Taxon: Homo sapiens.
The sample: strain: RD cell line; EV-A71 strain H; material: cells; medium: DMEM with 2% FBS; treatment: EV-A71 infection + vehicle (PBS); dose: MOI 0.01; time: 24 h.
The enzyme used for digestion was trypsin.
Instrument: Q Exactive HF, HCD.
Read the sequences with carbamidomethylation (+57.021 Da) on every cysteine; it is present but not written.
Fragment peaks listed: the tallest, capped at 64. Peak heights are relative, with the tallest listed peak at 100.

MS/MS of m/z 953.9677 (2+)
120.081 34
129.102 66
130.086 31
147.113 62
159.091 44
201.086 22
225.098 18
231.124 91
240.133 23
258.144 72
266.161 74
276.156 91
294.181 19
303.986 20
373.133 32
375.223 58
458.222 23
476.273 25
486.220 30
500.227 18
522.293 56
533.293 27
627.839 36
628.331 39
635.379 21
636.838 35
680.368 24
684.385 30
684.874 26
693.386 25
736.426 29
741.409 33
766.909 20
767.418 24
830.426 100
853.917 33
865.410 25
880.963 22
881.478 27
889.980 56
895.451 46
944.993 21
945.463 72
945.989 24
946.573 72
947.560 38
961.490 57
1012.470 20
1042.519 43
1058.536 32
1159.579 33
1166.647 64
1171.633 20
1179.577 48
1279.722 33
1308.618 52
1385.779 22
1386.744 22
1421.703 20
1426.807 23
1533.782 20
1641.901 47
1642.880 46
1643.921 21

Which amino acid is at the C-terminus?
Lysine (K).

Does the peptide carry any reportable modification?
No, nothing to report.

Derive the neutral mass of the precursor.
Neutral mass = 2 × (m/z − 1.00728) = 1905.921 Da.

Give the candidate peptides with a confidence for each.
AEGDLIEHFSQFGTVEK
Est. probability: 99%
Could also be: -

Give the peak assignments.
ion	m/z
imm F	120.081
y1-H2O+	129.102
y1-NH3+	130.086
y1+	147.113
b2+	201.086
y2-H2O+	258.144
y2+	276.156
b4+	373.133
y3+	375.223
a5+	458.222
y4+	476.273
b5+	486.220
HFSQ internal	500.227
y5+	533.293
y6+	680.368
y15++	853.917
b8+	865.410
y8+	895.451
b9+	1012.470
y9+	1042.519
y10+	1179.577
y11+	1308.618
y12+	1421.703